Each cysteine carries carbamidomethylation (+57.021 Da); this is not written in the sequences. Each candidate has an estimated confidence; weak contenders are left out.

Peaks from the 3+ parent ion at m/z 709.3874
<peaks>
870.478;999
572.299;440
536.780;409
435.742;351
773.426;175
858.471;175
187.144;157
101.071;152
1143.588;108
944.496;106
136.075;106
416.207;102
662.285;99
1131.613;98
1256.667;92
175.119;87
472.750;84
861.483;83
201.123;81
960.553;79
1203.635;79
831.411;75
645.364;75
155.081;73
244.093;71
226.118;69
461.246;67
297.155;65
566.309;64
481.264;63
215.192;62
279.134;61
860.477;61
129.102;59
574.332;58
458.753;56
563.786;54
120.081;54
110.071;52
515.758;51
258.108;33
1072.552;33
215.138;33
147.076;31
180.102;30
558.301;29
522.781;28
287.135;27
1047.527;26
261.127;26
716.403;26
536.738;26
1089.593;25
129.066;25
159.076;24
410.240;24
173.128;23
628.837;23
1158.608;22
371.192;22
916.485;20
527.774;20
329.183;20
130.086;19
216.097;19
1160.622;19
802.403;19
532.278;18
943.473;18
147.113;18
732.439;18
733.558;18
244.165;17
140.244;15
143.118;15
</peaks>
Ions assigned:
m/z 870.478: y9
m/z 572.299: b10++
m/z 536.780: b9++
m/z 435.742: y9++
m/z 773.426: y8
m/z 101.071: Q immonium
m/z 1143.588: b10
m/z 944.496: b8
m/z 416.207: b7++
m/z 1256.667: b11
m/z 175.119: y1
m/z 472.750: b8++
m/z 201.123: b2
m/z 831.411: b7
m/z 645.364: y6
m/z 155.081: internal PG
m/z 244.093: internal NE
m/z 226.118: internal PGA
m/z 461.246: y4
m/z 297.155: internal PGAA
m/z 574.332: y5
m/z 563.786: b10-NH3++
m/z 110.071: H immonium
m/z 1072.552: b9
m/z 287.135: internal SQA
m/z 716.403: y7
m/z 129.066: internal GA
m/z 410.240: internal QALP
m/z 173.128: a2
m/z 628.837: b11++
m/z 371.192: internal ELQ
m/z 527.774: b9-H2O++
m/z 329.183: internal LSQ
m/z 216.097: internal SQ
Peptide call: LSLHHNELQALPGAALSQAR
Confidence in the match: 0.99
Molecular formula: C92H152N30O28 | Calculated monoisotopic mass: 2125.1392 Da | Backbone bonds with an ion: 12 of 19 | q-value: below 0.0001 | Protein: Chondroadherin-like protein (Chadl, E9Q7T7) | Species: Mus musculus | Precursor neutral mass: 2125.140 Da

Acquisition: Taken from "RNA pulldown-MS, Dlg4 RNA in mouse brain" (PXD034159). Sample species: Mus musculus. The sample: material: brain lysate; extract: RNA pulldown eluate (biotin elution). Protein digestion was performed with trypsin. Tandem mass spectra were obtained on Q Exactive HF.